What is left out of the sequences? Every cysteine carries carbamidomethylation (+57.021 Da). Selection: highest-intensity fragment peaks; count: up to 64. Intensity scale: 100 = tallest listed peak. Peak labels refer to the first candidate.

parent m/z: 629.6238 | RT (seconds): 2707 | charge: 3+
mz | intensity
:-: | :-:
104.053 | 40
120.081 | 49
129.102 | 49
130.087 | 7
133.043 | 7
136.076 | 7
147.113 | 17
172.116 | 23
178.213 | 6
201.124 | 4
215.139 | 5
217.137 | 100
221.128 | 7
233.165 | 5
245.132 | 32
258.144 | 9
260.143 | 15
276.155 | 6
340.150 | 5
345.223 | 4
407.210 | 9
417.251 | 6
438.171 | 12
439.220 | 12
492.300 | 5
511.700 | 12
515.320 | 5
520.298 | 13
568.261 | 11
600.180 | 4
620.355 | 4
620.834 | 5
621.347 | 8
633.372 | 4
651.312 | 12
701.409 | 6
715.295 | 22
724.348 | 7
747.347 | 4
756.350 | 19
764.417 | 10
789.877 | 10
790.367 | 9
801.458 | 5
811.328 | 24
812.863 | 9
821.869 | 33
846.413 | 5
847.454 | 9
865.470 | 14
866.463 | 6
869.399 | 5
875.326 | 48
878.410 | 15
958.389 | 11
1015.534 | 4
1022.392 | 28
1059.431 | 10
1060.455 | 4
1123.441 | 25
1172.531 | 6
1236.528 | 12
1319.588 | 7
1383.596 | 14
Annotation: 104.053 imm(M), 120.081 imm(F), 129.102 y1-18, 130.087 y1-17, 133.043 imm(C(cam)), 136.076 imm(Y), 147.113 y1, 215.139 int. LT, 217.137 a2, 245.132 b2, 258.144 y2-18, 260.143 int. MK, 276.155 y2, 407.210 int. MKF, 438.171 y6^2, 439.220 y3, 511.700 y7^2, 520.298 int. LMKF, 568.261 y4, 600.180 int. CM[+15.9949]EY, 715.295 y5, 724.348 y11-64^2, 747.347 y11-18^2, 756.350 y11^2, 764.417 b6, 789.877 y12-64^2, 790.367 y12-64^2 M+1, 811.328 y6-64, 812.863 y12-18^2, 821.869 y12^2, 846.413 y13-64^2, 847.454 b7-18, 865.470 b7, 866.463 b7 M+1, 869.399 y13-18^2, 875.326 y6, 878.410 y13^2, 958.389 y7-64, 1022.392 y7, 1059.431 y8-64, 1123.441 y8, 1172.531 y9-64, 1236.528 y9, 1319.588 b10, 1383.596 y10
Best hit: MLMKFLTFCM[+15.9949]EYEK
Est. probability: 99%
Mods: oxidation on M10; Monoisotopic mass: 1885.8487 Da; Error: +0.5 ppm; Precursor neutral mass: 1885.850 Da; Stretches of unproven order: none

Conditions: Fragmentation was carried out by HCD, with Orbitrap Fusion ETD as the instrument. Origin: chemical peptide synthesis.